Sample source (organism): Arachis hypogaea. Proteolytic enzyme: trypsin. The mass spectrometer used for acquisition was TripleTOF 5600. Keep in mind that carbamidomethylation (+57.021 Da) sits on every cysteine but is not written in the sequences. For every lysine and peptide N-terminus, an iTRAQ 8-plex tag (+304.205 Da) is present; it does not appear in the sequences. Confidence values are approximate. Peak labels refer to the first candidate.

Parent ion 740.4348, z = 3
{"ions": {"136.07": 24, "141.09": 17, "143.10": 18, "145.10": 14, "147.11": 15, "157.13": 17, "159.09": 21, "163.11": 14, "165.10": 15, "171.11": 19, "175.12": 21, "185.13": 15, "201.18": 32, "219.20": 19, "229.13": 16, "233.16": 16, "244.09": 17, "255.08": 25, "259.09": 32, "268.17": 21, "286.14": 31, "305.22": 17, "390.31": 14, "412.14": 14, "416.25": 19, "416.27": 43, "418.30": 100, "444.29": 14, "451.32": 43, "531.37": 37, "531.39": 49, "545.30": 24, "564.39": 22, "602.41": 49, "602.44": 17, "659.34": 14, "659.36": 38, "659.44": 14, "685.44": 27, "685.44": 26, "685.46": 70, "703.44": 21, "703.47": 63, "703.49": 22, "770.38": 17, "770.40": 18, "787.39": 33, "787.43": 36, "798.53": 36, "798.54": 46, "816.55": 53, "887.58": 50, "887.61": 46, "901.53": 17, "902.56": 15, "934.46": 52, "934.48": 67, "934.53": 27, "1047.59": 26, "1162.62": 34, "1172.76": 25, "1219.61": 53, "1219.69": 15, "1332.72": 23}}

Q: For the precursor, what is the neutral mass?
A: 2218.283 Da, from (m/z − 1.00728) × 3.

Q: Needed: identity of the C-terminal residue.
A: Arginine, written R.

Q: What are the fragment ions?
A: y(1) at 175.12 | y(5) at 545.30 | y(6) at 659.34 | y(8) at 934.48 | y(11) at 1219.61 | y(12) at 1332.72 | b(1) at 418.30 | b(2) at 531.37 | b(3) at 602.41 | b(4) at 703.47 | b(5) at 816.55 | b(6) at 887.58 | y(2)-17 at 229.13 | y(7)-17 at 770.38 | b(4)-18 at 685.46 | b(5)-18 at 798.54 | a(1) at 390.31

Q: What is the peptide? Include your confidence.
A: LLATLALGDLFQNEGLAR
Estimated confidence: firm

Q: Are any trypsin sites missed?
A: It has none.

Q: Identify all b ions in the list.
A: b1, b2, b3, b4, b5 and b6.

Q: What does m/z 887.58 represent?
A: Identity of m/z 887.58: b(6) - the first 6 residues (LLATLA), charge 1+.